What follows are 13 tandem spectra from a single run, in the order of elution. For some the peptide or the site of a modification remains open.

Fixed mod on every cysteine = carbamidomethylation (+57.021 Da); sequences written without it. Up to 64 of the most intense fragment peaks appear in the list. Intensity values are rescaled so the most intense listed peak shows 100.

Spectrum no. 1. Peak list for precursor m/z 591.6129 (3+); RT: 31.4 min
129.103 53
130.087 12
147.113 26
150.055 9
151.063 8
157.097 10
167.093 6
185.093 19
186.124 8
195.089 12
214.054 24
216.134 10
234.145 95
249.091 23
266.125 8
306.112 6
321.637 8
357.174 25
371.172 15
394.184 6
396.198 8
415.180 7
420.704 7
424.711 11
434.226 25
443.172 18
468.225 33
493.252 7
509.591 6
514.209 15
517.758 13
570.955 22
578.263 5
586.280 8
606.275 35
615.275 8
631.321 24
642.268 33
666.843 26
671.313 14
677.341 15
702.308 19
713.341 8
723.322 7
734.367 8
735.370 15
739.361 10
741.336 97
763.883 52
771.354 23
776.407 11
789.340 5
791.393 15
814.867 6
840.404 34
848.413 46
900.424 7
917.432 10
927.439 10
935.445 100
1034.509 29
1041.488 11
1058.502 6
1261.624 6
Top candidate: no reliable match
Several fragments fit a peptide of similar m/z: TM[+15.9949]GHAGAVVSGGKGDAESK, 3+, precursor 592.28. Ions: y1 = 147.113; y2 = 234.145; b2 = 249.091; b3 = 306.112; y4 = 434.226; b4 = 443.172; b5 = 514.209; y6 = 606.275; b7 = 642.268; y7 = 734.367; b8 = 741.336; y8 = 791.393; b9 = 840.404; y9 = 848.413; b10 = 927.439; y10 = 935.445; y11 = 1034.509

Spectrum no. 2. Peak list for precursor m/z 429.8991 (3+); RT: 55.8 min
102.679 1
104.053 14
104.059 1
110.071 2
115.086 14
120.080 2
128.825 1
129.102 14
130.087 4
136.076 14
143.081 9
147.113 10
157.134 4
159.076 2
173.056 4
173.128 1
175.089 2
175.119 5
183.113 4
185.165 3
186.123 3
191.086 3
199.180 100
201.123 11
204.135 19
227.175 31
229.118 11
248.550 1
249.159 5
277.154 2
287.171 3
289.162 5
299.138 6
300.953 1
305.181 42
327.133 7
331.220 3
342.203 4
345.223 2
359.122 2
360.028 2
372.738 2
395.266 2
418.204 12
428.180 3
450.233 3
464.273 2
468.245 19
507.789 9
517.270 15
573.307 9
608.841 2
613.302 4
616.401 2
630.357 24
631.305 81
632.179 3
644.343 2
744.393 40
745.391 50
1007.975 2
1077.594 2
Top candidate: AAMSGLLSPERR
Match confidence: 0.75
Lower-ranked matches: none found
Matched peaks: imm M = 104.053; a2 = 115.086; b2 = 143.081; y1 = 175.119; y2 = 331.220; y8++ = 464.273; y9++ = 507.789; y10++ = 573.307; b7 = 644.343

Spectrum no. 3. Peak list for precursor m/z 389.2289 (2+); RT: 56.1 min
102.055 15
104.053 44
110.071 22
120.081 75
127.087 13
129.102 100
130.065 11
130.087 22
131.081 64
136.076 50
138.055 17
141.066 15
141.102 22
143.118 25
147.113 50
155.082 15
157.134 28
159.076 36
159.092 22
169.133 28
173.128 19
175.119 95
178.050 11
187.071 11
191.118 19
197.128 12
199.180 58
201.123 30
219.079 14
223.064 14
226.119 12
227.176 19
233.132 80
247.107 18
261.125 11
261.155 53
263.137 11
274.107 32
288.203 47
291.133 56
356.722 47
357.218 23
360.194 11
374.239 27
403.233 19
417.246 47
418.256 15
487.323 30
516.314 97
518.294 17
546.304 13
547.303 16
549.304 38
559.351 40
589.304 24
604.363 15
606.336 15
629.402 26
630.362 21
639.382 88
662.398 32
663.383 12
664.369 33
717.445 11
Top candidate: no confident match

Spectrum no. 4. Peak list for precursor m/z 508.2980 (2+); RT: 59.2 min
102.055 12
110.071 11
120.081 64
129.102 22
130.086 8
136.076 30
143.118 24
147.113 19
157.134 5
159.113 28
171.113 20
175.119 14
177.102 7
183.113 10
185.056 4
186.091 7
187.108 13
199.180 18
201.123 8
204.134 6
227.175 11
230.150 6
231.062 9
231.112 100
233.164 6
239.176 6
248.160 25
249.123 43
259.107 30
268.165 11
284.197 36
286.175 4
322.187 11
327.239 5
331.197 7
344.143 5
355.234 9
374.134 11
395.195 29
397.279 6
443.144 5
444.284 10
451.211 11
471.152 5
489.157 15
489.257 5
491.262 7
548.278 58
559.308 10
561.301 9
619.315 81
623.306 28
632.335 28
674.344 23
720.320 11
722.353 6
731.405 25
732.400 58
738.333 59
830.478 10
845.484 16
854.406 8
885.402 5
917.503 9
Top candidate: GIILAGGTGTR
Match confidence: 0.95
Lower-ranked matches: none found
Formula: C43H78N14O14
Matched peaks: a2 = 143.118; b2 = 171.113; y1 = 175.119; b3 = 284.197; internal ILAG = 355.234; b4 = 397.279; y5 = 491.262; y6 = 548.278; y7 = 619.315; y8 = 732.400; y9 = 845.484
Further peaks fit a co-eluting peptide: VSVVATGIDR, 2+, precursor 508.79. Ions: b2 = 187.108; b3 = 286.175; y5 = 561.301; y6 = 632.335; y7 = 731.405; y8 = 830.478; y9 = 917.503

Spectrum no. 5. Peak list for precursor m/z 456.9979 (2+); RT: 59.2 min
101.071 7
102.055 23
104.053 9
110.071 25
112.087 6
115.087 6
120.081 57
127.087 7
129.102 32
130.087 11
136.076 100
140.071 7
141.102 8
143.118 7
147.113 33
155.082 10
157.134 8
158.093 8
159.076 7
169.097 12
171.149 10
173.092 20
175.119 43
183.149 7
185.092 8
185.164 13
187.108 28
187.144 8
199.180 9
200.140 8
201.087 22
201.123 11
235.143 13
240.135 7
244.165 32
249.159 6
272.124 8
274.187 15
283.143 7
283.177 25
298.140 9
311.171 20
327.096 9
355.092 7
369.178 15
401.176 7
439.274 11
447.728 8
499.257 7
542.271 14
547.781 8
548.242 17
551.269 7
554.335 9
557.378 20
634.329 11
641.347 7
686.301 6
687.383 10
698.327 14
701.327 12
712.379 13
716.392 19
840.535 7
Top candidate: unknown

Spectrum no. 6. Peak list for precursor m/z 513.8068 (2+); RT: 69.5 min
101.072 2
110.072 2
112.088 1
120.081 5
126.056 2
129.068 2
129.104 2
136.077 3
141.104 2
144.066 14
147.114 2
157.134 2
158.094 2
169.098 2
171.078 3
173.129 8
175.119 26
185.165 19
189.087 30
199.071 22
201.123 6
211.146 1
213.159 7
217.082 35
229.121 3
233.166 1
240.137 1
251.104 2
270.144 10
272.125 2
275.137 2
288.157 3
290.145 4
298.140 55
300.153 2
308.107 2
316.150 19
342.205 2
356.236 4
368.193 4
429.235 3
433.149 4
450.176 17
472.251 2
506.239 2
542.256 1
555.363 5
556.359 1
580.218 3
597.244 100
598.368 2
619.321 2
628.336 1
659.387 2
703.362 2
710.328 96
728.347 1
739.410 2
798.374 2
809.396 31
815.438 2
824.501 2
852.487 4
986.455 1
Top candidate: TDRVPAVLR
Match confidence: 0.35
Lower-ranked matches: none found
Matched peaks: imm R-NH3 = 112.088; y1-NH3 = 158.094; y1 = 175.119; a2 = 189.087; b2-H2O = 199.071; b2 = 217.082; b4 = 472.251; y5 = 555.363; b7 = 739.410; a8 = 824.501; b8 = 852.487
Further peaks fit a co-eluting peptide: DTVIFCDR, 2+, precursor 513.24. Ions: y2 = 290.145; b3 = 316.150; b4 = 429.235; y3 = 450.176; y4 = 597.244; y5 = 710.328; y6 = 809.396

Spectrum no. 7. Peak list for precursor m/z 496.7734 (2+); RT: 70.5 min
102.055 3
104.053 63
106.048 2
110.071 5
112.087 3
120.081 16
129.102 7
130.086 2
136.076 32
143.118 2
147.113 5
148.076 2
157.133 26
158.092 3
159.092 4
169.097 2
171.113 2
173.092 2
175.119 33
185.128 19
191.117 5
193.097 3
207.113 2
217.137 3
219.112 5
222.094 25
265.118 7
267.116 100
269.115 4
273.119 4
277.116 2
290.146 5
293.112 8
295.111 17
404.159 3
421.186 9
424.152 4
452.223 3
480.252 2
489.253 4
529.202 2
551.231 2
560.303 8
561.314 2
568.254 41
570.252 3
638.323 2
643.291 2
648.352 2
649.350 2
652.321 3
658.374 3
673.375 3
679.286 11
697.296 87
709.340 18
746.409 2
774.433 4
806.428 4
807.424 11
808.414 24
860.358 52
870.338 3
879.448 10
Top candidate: LAVGYWQR
Match confidence: 0.85
Lower-ranked matches: none found
Formula: C47H69N13O11
Matched peaks: imm R-NH3 = 112.087; imm Y = 136.076; a2 = 157.133; y1-NH3 = 158.092; imm W = 159.092; y1 = 175.119; b2 = 185.128; y3 = 489.253; y4 = 652.321; y5 = 709.340; y6 = 808.414; y7 = 879.448
Further peaks fit a co-eluting peptide: MYEFMDR, 2+, precursor 496.20. Ions: y2 = 290.146; b2 = 295.111; y3 = 421.186; b3 = 424.152; y4 = 568.254; y5 = 697.296; y6 = 860.358

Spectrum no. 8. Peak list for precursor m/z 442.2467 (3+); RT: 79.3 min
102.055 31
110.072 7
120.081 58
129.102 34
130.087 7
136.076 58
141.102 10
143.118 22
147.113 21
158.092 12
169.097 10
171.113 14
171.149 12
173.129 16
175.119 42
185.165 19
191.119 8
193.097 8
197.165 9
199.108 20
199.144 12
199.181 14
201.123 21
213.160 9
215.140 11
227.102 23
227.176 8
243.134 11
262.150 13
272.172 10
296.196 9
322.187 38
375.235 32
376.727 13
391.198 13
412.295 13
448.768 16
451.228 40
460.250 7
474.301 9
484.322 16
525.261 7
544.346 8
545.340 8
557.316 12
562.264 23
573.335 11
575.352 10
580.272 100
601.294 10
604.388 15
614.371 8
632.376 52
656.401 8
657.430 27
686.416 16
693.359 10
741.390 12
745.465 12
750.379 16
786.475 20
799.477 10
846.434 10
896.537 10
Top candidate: KILGYGLEEFR
Match confidence: 0.99
Lower-ranked matches: none found
Formula: C62H97N15O17
Matched peaks: imm E = 102.055; imm F = 120.081; imm Y = 136.076; internal LG-CO = 143.118; y1-NH3 = 158.092; internal LG = 171.113; y1 = 175.119; internal IL-CO = 199.181; internal LE-CO = 215.140; internal IL = 227.176; internal LE = 243.134; y2 = 322.187; internal LGYG = 391.198; b4 = 412.295; y3 = 451.228; y4-H2O = 562.264; b5 = 575.352; y4 = 580.272; b6-H2O = 614.371; b6 = 632.376; y5 = 693.359; b7 = 745.465; y6 = 750.379

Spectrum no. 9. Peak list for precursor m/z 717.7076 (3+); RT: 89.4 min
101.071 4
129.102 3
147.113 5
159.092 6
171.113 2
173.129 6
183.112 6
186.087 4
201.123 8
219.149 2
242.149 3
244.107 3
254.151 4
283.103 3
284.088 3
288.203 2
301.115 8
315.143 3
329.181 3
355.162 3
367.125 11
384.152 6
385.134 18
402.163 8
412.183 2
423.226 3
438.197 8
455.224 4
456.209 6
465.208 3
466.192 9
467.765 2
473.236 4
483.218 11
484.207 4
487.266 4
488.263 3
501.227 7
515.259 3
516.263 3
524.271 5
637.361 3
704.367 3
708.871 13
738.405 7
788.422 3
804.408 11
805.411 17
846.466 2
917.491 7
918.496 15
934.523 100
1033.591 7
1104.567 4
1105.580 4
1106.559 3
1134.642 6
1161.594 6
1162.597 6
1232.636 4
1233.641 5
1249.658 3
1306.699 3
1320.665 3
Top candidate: unassigned

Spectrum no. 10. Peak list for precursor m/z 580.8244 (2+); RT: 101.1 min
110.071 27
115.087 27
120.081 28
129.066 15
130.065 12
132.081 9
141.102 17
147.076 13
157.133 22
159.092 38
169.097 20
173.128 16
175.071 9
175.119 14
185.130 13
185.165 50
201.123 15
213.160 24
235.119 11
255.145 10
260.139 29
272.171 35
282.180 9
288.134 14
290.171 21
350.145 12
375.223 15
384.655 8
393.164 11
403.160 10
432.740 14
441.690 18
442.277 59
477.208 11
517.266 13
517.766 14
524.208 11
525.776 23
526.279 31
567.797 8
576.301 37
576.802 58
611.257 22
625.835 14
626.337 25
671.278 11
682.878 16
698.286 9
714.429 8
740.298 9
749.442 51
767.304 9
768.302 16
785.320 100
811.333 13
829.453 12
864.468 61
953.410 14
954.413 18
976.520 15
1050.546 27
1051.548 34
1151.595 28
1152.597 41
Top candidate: ALFDVNLNVR
Match confidence: 0.65
Lower-ranked matches: none found
Matched peaks: imm F = 120.081; a2 = 157.133; y1 = 175.119; b2 = 185.130; y6 = 714.429; y7 = 829.453; y8 = 976.520

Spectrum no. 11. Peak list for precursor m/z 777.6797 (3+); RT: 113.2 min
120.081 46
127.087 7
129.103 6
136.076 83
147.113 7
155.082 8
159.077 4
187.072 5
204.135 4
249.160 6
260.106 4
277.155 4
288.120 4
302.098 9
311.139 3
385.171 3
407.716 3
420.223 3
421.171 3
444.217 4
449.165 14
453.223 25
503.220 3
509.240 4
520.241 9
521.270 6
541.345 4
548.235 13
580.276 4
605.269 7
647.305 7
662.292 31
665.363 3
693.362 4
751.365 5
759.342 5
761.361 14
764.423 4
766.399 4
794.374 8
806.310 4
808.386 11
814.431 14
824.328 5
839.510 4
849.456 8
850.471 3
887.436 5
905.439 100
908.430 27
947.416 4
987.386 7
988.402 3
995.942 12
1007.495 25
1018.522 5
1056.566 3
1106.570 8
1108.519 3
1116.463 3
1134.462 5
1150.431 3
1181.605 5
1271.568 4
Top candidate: not identified

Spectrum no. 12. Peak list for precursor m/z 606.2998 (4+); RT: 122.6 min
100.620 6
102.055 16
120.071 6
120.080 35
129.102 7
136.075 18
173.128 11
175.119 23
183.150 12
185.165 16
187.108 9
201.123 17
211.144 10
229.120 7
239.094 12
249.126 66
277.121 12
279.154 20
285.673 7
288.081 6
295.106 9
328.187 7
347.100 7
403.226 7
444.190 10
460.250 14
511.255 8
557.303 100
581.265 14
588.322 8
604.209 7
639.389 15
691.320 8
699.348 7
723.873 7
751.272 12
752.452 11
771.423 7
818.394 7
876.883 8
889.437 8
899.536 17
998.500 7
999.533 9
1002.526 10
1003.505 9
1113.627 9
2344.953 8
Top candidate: no peptide assigned

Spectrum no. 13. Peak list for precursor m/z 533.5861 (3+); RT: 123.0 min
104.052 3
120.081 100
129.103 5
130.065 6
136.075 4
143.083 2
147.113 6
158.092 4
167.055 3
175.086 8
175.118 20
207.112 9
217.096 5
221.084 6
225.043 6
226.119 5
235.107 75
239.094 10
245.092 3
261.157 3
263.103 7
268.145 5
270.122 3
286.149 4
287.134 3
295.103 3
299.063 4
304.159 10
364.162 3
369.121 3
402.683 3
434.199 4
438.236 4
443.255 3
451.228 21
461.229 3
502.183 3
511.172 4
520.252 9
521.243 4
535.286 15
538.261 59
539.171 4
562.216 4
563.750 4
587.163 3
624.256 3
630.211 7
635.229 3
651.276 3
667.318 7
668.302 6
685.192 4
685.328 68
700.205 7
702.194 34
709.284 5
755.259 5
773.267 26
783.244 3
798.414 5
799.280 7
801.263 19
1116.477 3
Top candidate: unknown

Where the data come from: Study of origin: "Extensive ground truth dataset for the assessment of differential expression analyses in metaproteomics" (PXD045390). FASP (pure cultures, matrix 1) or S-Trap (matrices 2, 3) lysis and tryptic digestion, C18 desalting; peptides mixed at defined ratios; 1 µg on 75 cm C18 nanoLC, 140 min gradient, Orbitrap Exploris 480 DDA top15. Digestion protease: trypsin. The instrument in this experiment was Orbitrap Exploris 480; ions were fragmented by HCD.